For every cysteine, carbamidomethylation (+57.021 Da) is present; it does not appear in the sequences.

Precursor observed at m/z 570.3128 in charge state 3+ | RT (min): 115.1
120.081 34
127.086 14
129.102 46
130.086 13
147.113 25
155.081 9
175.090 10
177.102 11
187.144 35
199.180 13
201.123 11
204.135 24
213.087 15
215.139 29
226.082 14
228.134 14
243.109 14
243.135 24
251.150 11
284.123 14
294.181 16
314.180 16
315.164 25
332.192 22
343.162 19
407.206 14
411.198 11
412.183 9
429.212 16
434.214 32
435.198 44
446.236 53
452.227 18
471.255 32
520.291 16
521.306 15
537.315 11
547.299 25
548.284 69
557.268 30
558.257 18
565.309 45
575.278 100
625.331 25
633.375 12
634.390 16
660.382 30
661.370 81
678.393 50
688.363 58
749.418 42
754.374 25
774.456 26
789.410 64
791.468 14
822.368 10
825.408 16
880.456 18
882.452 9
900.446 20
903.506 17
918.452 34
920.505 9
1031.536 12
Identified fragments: 147.113: y(1), 204.135: y(2), 332.192: y(3), 446.236: y(4), 575.278: y(5), 688.363: y(6), 789.410: y(7), 918.452: y(8), 1031.536: y(9), 315.164: b(3), 452.227: b(4), 565.309: b(5), 678.393: b(6), 129.102: y(1)-H2O, 130.086: y(1)-NH3, 314.180: y(3)-H2O, 429.212: y(4)-NH3, 557.268: y(5)-H2O, 900.446: y(8)-H2O, 434.214: b(4)-H2O, 435.198: b(4)-NH3, 547.299: b(5)-H2O, 548.284: b(5)-NH3, 660.382: b(6)-H2O, 661.370: b(6)-NH3, 774.456: b(7)-NH3, 537.315: a(5), 187.144: internal TL-CO, 215.139: internal TL, 243.109: internal NQ, 243.135: internal IE, 251.150: internal HL
Top candidate: QSVHLLIETLENQGK
Reliability: 0.99
Chemical formula: C74H125N21O25 | Calculated monoisotopic mass: 1707.9155 Da | Intensity explained: 68% | Bonds covered: 12 of 14 | Neutral mass: 1707.917 Da
Another precursor seems to contribute: NKIDPGEAMDINLFK (3+, m/z 568.96): 294.181: y(2), 471.255: b(4), 521.306: y(4), 625.331: b(6), 634.390: y(5), 749.418: y(6), 754.374: b(7), 825.408: b(8), 880.456: y(7)

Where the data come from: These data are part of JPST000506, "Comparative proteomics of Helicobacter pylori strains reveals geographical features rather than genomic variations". Sample details: organism: Helicobacter pylori. Protein digestion was performed with trypsin.